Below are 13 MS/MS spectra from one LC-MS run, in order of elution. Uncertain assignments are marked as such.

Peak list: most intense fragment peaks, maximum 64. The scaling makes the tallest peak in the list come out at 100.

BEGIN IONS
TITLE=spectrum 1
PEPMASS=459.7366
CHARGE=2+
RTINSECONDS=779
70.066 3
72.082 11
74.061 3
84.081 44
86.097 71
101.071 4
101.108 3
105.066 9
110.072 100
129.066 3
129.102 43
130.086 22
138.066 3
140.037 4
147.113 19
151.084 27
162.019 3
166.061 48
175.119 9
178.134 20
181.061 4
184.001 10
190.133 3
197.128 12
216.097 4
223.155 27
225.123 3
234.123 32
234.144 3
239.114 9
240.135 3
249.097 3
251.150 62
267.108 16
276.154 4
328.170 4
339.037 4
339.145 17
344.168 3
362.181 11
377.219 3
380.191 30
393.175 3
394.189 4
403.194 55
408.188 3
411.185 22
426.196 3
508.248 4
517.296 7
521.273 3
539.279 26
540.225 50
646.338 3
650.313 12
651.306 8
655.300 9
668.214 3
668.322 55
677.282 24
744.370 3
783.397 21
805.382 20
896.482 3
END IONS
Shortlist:
1. LHELQEK with a sodium ion in place of a proton (+21.982 Da); the site is not settled, probability 90%
Observed mass: 917.459 Da
Fragment matches: 84.081 (imm(K-NH3)), 86.097 (imm(L/I)), 101.071 (imm(Q)), 101.108 (imm(K)), 110.072 (imm(H)), 129.102 (y1-H2O), 130.086 (y1-NH3), 147.113 (y1), 223.155 (a2), 239.114 (int. HE-CO), 249.097 (int. HE-H2O), 251.150 (b2), 267.108 (int. HE), 362.181 (b3-H2O), 380.191 (b3), 393.175 (int. LQE(na)), 394.189 (y6-H2O++), 403.194 (y6++), 408.188 (y3-H2O), 426.196 (y3), 508.248 (int. HELQ), 521.273 (y4-H2O), 539.279 (y4), 650.313 (y5-H2O), 668.322 (y5), 805.382 (y6)

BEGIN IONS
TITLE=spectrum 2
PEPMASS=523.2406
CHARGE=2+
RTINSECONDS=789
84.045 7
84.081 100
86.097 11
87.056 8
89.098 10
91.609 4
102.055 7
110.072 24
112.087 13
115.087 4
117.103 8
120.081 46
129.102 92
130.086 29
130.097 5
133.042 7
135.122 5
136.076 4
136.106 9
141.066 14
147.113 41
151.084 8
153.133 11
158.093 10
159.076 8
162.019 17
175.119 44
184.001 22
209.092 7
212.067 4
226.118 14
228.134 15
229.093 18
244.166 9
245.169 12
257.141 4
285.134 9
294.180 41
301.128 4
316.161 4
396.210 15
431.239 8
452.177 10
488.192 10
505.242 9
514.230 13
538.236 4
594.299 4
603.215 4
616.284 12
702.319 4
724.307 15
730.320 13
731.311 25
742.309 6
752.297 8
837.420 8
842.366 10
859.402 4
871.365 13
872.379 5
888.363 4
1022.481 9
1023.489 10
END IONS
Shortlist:
1. ADKDYHFK plus a sodium ion in place of a proton (+21.982 Da), site not determined, probability 90%
Observed mass: 1044.467 Da
Fragment matches: 84.081 (imm(K-NH3)), 110.072 (imm(H)), 120.081 (imm(F)), 129.102 (y1-H2O), 130.086 (y1-NH3), 136.076 (imm(Y)), 147.113 (y1), 294.180 (y2), 431.239 (y3), 452.177 (b4), 514.230 (precursor-H2O++), 594.299 (y4), 752.297 (b6), 837.420 (y6)

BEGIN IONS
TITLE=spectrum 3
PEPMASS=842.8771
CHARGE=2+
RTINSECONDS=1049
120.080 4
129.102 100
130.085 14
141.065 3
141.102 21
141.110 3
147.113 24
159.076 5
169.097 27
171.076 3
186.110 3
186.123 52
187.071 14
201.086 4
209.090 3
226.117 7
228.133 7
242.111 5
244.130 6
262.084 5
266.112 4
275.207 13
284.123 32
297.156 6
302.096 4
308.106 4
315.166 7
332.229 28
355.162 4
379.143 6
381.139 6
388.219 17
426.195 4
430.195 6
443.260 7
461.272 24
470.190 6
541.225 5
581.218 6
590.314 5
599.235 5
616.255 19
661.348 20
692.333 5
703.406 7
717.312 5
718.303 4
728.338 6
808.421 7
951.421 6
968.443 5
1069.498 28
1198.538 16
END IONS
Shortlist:
1. ADDK(cam)ETC(cam)FAEEGKK, probability 75%
Observed mass: 1683.740 Da
Fragment matches: 120.080 (imm(F)), 129.102 (y1-H2O), 130.085 (y1-NH3), 147.113 (y1), 159.076 (a2), 186.123 (int. GK), 187.071 (b2), 201.086 (int. AE), 262.084 (int. TC(cam)), 275.207 (y2), 297.156 (int. K(cam)E-H2O), 302.096 (b3), 308.106 (int. C(cam)F), 315.166 (int. K(cam)E), 332.229 (y3), 379.143 (int. C(cam)FA), 430.195 (int. DK(cam)E), 443.260 (y4-H2O), 461.272 (y4), 470.190 (b4-NH3), 590.314 (y5), 599.235 (b5-NH3), 616.255 (b5), 661.348 (y6), 692.333 (y11++), 717.312 (b6), 808.421 (y7), 951.421 (y8-NH3), 968.443 (y8), 1069.498 (y9), 1198.538 (y10)

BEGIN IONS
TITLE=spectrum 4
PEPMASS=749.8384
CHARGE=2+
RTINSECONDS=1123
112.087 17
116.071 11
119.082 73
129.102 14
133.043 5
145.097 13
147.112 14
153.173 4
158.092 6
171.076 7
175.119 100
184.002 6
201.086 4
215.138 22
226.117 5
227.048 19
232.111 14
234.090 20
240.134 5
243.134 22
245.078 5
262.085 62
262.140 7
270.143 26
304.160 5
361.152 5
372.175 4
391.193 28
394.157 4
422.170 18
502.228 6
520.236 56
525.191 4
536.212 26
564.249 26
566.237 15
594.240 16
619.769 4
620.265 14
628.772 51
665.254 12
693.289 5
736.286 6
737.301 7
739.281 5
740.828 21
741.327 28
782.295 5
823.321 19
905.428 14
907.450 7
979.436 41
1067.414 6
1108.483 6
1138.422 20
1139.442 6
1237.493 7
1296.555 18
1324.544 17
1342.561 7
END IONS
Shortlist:
1. LEEAEKAADESER with a sodium ion in place of a proton (+21.982 Da) (unlocalised), probability 90%
Observed mass: 1497.662 Da
Fragment matches: 112.087 (imm(R-NH3)), 158.092 (y1-NH3), 175.119 (y1), 201.086 (int. EA), 215.138 (a2), 243.134 (b2), 245.078 (int. DE), 304.160 (y2), 372.175 (b3), 391.193 (y3), 502.228 (y4-H2O), 520.236 (y4), 564.249 (y10++), 594.240 (b5), 619.769 (y11-H2O++), 620.265 (y11-NH3++), 628.772 (y11++), 693.289 (y12++), 740.828 (precursor-H2O++), 741.327 (precursor-NH3++), 905.428 (y8), 979.436 (b9), 1108.483 (b10), 1296.555 (a12), 1324.544 (b12)

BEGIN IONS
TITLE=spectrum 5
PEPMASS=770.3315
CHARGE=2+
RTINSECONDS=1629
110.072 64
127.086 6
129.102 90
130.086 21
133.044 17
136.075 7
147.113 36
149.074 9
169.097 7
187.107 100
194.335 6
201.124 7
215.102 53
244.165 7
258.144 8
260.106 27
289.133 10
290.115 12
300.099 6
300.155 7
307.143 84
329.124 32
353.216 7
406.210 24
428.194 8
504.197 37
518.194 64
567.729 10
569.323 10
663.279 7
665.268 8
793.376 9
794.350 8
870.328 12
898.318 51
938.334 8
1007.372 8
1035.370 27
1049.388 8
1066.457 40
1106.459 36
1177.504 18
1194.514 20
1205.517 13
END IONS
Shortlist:
1. DVMQGTDEHVVC(cam)K and a sodium ion in place of a proton (+21.982 Da), position not fixed by the fragments, probability 90%
Observed mass: 1538.648 Da
Fragment matches: 110.072 (imm(H)), 129.102 (y1-H2O), 130.086 (y1-NH3), 133.044 (imm(C(cam))), 147.113 (y1), 187.107 (a2), 215.102 (b2), 260.106 (int. MQ), 289.133 (y2-H2O), 290.115 (y2-NH3), 307.143 (y2), 406.210 (y3), 518.194 (b9++), 567.729 (b10++), 663.279 (y11++), 870.328 (a8), 898.318 (b8), 1035.370 (b9), 1066.457 (y9), 1177.504 (y10-NH3), 1194.514 (y10)

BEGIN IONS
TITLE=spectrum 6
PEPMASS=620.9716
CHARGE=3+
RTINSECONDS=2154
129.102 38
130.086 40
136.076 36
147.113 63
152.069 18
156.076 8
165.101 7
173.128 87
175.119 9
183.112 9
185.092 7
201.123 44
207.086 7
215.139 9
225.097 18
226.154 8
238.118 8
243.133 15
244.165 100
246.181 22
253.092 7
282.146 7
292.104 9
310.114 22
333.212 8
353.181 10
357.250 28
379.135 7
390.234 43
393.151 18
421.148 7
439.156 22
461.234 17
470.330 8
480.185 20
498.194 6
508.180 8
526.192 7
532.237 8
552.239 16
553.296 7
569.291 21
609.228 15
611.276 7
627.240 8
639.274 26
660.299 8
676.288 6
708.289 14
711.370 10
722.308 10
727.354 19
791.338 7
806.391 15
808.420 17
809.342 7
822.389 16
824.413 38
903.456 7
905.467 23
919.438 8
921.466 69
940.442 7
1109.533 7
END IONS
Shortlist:
1. LSLEGDHSTPP(ox)SAYGSVK, probability 50%
2. LSLEGDHSTP(ox)PSAYGSVK, probability 15%
The site of the modification is ambiguous.
Observed mass: 1859.893 Da
Fragment matches, assuming the first: 129.102 (y1-H2O), 130.086 (y1-NH3), 136.076 (imm(Y)), 147.113 (y1), 173.128 (a2), 183.112 (b2-H2O), 201.123 (b2), 207.086 (int. HS-H2O), 215.139 (int. LE-CO), 225.097 (int. HS), 243.133 (int. LE), 246.181 (y2), 253.092 (int. DH), 310.114 (int. GDH), 333.212 (y3), 390.234 (y4), 439.156 (int. EGDH), 461.234 (y9++), 532.237 (int. PP(ox)SAY), 553.296 (y5), 711.370 (y7), 824.413 (y8), 903.456 (y9-H2O), 921.466 (y9), 940.442 (b9), 1109.533 (y11)

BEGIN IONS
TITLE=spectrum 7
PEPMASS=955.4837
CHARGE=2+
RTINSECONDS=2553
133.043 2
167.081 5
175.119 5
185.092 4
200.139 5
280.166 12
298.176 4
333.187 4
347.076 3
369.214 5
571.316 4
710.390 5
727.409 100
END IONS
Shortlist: no reliable match
Observed mass: 1908.953 Da

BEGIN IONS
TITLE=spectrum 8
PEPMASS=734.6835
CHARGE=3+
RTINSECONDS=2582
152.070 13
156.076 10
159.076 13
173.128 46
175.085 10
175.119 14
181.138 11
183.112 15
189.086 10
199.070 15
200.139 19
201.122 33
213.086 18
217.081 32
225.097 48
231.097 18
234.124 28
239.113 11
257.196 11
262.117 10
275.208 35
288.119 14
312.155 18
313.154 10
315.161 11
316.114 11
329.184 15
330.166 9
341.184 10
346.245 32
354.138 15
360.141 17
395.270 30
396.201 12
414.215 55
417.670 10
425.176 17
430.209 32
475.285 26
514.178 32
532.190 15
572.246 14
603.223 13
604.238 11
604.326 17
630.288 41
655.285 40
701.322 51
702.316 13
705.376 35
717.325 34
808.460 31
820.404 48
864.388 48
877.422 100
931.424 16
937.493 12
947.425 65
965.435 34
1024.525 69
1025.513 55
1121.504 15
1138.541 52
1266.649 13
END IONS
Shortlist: none found
Observed mass: 2201.029 Da

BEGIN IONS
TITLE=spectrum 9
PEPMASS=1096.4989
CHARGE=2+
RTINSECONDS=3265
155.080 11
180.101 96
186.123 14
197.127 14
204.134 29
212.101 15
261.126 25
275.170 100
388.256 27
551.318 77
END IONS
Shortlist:
1. SSN(deam)RERYDNLEM(ox)EYLQK, probability 25%
2. SSNRERYDN(deam)LEM(ox)EYLQK, probability 20%
Observed mass: 2190.983 Da
Fragment matches, assuming the first: 275.170 (y2), 388.256 (y3), 551.318 (y4)

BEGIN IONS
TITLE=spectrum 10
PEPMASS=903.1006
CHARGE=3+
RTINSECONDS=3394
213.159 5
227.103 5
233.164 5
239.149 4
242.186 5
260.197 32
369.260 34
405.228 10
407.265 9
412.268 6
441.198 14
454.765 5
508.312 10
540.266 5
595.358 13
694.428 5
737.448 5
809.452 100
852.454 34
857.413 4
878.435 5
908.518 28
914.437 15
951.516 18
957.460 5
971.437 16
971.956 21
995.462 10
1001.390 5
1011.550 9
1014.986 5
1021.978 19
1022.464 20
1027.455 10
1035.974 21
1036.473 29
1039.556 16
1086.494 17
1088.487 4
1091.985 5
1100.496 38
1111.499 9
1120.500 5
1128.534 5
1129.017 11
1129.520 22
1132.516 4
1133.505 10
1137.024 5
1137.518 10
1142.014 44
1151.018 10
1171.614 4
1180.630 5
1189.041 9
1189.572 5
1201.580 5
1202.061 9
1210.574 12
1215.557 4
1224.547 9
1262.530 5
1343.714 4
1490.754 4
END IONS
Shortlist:
1. LVRPEVDVMC(cam)TAFH(cam)DNEETFLK, probability 65%
Observed mass: 2706.280 Da
Fragment matches: 213.159 (b2), 227.103 (int. PE), 242.186 (y2-H2O), 260.197 (y2), 369.260 (b3), 405.228 (b7++), 407.265 (y3), 441.198 (int. PEVD), 454.765 (b8++), 508.312 (y4), 540.266 (int. PEVDV), 595.358 (b5), 694.428 (b6), 809.452 (b7), 908.518 (b8), 914.437 (b15++), 971.437 (b16++), 995.462 (y8), 1027.455 (b17-NH3++), 1035.974 (b17++), 1036.473 (b17++ isotope), 1039.556 (b9), 1091.985 (b18-NH3++), 1100.496 (b18++), 1142.014 (b19-H2O++), 1151.018 (b19++), 1215.557 (b20-H2O++), 1224.547 (b20++)

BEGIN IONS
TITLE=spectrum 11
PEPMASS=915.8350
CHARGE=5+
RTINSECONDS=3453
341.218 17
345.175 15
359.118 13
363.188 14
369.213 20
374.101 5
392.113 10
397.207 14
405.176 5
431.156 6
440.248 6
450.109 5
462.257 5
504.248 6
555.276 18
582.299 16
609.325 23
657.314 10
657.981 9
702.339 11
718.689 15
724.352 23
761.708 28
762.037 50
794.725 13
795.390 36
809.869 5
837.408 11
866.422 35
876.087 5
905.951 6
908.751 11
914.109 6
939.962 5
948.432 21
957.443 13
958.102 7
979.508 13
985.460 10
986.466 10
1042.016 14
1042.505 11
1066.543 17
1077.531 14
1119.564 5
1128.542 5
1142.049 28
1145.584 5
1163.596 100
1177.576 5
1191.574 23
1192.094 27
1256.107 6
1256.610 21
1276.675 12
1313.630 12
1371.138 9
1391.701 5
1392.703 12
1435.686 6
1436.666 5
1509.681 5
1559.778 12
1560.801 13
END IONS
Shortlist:
1. LKEC(cam)C(cam)EKPLLEK(cam)SHC(cam)IAEVENDEM(ox)PADLPSLAADFVESK, probability 50%
2. LKEC(cam)C(cam)EKPLLEKSH(cam)C(cam)IAEVENDEM(ox)PADLPSLAADFVESK, probability 10%
The site of the modification is ambiguous.
Observed mass: 4574.139 Da
Fragment matches, assuming the first: 345.175 (y3-H2O), 359.118 (int. END), 363.188 (y3), 369.213 (int. PSLA), 374.101 (int. DEM(ox)-H2O), 392.113 (int. DEM(ox)), 397.207 (int. PADL), 405.176 (int. AADF), 440.248 (int. PSLAA), 450.109 (int. EC(cam)C(cam)), 462.257 (y4), 555.276 (int. PSLAAD), 582.299 (y11++), 609.325 (y5), 657.314 (b15+++), 718.689 (b17+++), 724.352 (y6), 761.708 (b18+++), 762.037 (b18+++ isotope), 794.725 (b19+++), 795.390 (y7), 866.422 (y8), 914.109 (b22+++), 948.432 (b7), 979.508 (y9), 985.460 (b15++), 1042.016 (b16++), 1066.543 (y10), 1077.531 (b17++), 1142.049 (b18++), 1145.584 (y11-H2O), 1163.596 (y11), 1177.576 (y31+++), 1191.574 (b19++), 1256.107 (b20++), 1276.675 (y12), 1391.701 (y13), 1559.778 (y15)

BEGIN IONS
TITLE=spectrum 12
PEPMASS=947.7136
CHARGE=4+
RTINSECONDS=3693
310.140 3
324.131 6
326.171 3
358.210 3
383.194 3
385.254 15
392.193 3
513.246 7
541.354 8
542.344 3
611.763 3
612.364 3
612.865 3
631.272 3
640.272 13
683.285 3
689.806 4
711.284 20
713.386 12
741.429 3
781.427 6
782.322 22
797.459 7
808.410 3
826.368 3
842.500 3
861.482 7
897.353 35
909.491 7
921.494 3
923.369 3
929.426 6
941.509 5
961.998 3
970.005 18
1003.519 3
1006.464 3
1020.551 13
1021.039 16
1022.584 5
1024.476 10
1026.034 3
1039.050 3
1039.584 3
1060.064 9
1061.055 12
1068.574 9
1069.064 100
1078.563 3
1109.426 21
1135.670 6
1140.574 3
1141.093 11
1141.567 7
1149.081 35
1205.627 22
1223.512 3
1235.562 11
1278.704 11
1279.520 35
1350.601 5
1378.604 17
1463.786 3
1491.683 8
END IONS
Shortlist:
1. DAGGC(cam)LHADPDLGVLC(cam)PTGC(cam)QLQEALLQQERPIR, probability 99%
Molecular formula: C158H259N49O53S3
Monoisotopic mass: 3786.8240 Da
Bonds covered: 18 of 33
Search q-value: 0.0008
Observed mass: 3786.825 Da
Fragment matches: 324.131 (int. HAD), 326.171 (int. PDL), 383.194 (int. PDLG), 385.254 (y3), 541.354 (y4), 611.763 (b12++), 612.364 (y10++), 612.865 (y10++ isotope), 631.272 (b13-H2O++), 640.272 (b13++), 689.806 (b14++), 711.284 (b7), 781.427 (y6-NH3), 782.322 (b8), 797.459 (y13++), 826.368 (b16++), 861.482 (y14++), 897.353 (b9), 909.491 (y7-NH3), 941.509 (y15++), 970.005 (y16++), 1020.551 (y17++), 1022.584 (y8-NH3), 1039.584 (y8), 1060.064 (y18-H2O++), 1069.064 (y18++), 1109.426 (b11), 1135.670 (y9-NH3), 1140.574 (y19-NH3++), 1149.081 (y19++), 1205.627 (y20++), 1279.520 (b13), 1350.601 (a14), 1378.604 (b14), 1463.786 (y12-NH3), 1491.683 (b15)

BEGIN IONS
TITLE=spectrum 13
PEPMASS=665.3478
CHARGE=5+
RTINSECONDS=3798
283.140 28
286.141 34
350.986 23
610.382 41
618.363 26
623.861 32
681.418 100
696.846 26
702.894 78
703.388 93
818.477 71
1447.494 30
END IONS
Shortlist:
1. VADALTNAVAHVDDMPNALSALSDLHAHK(cam)LR, probability 30%
2. VADALTNAVAHVDDMPNALSALSDLHAH(cam)KLR, probability 5%
The site of the modification is ambiguous.
Observed mass: 3321.703 Da
Fragment matches, assuming the first: 283.140 (int. PNA), 286.141 (b3), 610.382 (y4), 623.861 (y10++), 681.418 (y5), 696.846 (b14++), 702.894 (y12++), 818.477 (y6)

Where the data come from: Sampled organism(s): Homo sapiens. Proteins were digested with trypsin. Data were collected on LTQ Orbitrap Velos.